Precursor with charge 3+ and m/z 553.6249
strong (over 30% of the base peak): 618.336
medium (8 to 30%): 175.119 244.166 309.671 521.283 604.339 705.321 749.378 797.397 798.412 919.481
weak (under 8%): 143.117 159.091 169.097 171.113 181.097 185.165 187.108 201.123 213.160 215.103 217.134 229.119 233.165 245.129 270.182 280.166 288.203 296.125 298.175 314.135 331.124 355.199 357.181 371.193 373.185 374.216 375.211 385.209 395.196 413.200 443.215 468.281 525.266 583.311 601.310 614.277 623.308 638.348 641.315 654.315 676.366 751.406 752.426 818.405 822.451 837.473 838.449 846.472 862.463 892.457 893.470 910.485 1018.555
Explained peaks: 175.119 [y1 +R], 374.216 [y3 +QA], 521.283 [y4 +F], 618.336 [y5 +P], 309.671 [y5(2+)], 749.378 [y6 +M], 862.463 [y7 +L], 919.481 [y8 +G], 1018.555 [y9 +V], 215.103 [b2 +VD], 443.215 [b4 +ID], 641.315 [b6 +PT], 797.397 [b8 +VG], 910.485 [b9 +L], 601.310 [y5-NH3], 623.308 [b6-H2O], 187.108 [a2], 143.117 [internal-GL-CO], 171.113 [internal-GL], 201.123 [internal-TV], 217.134 [internal-PF-CO], 229.119 [internal-DI], 245.129 [internal-PF], 270.182 [internal-VGL], 280.166 [internal-PTV-H2O], 296.125 [internal-DPT-H2O], 298.175 [internal-PTV], 314.135 [internal-DPT], 355.199 [internal-PTVG], 373.185 [internal-PFQ], 413.200 [internal-DPTV], 468.281 [internal-PTVGL]
Best hit: VDIDPTVGLMPFQAR
ID confidence: 99%
Not ruled out: none found
Modified residues: none; Formula: C74H119N19O22S; Mass error: +1.9 ppm; Explained intensity: 65%; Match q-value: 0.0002; Species: Bdellovibrio bacteriovorus

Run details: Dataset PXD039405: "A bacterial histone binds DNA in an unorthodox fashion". Sample conditions: organism: Bdellovibrio bacteriovorus; material: cells; extract: whole cell extract; method: Q Exactive, HCD, 120 min gradient. For digestion, trypsin was used. Spectra were acquired by HCD fragmentation.